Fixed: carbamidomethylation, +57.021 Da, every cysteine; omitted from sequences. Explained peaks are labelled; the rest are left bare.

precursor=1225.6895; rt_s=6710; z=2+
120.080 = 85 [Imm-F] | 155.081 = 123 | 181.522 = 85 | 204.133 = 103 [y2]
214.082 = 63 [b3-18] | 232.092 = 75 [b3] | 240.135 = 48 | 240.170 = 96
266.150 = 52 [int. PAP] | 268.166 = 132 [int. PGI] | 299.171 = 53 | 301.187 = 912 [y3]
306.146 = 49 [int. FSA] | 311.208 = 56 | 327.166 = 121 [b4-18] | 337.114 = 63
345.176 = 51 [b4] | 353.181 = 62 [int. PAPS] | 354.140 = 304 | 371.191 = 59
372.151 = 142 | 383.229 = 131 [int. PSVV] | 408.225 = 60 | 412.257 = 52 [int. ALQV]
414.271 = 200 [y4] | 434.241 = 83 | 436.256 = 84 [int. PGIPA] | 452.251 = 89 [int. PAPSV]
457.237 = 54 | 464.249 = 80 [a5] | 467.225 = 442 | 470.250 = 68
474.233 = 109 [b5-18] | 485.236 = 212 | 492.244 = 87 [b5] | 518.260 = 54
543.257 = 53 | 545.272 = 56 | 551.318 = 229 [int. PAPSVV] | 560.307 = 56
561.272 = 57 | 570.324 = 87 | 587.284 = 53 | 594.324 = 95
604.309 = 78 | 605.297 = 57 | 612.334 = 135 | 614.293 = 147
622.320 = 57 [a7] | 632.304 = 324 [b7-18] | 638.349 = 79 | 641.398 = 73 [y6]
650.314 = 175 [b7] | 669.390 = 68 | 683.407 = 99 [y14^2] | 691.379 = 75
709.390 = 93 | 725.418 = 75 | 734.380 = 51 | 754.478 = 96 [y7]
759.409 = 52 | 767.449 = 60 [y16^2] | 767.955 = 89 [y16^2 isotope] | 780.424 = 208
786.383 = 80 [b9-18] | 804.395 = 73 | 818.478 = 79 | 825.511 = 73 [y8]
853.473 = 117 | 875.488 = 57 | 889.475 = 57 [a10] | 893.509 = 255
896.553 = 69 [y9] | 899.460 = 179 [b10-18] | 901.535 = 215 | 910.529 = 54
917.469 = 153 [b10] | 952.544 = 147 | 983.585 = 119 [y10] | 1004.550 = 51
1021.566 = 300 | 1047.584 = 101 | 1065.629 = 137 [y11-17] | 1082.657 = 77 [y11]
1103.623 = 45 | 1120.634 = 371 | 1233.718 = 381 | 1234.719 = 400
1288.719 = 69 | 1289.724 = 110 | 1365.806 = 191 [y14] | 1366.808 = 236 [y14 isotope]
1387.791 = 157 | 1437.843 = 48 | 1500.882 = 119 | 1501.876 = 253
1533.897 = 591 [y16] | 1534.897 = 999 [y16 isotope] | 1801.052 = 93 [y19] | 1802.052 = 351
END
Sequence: SGSLFSAPGIPAPSVVSAALQVIPGK, probability 99%
Chemical formula: C112H184N28O33; Precursor mass error: +2.6 ppm; Share of listed intensity explained: 48%; Bonds covered: 15 of 25; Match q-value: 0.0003; Protein match: SLH domain-containing protein (KIW84_012805, A0A9D5BIE7); Location: 428-453

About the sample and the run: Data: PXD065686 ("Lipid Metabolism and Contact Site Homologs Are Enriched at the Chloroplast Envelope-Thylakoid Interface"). Sampled organism(s): Lathyrus oleraceus. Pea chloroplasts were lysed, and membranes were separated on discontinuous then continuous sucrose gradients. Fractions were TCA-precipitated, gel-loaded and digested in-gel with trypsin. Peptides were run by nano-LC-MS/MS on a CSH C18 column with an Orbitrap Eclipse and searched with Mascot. Recorded for this sample: material: chloroplast membrane fraction; extract: sucrose gradient membrane fraction, in-gel tryptic digest. Proteolysis was carried out with trypsin. Measured on Orbitrap Eclipse.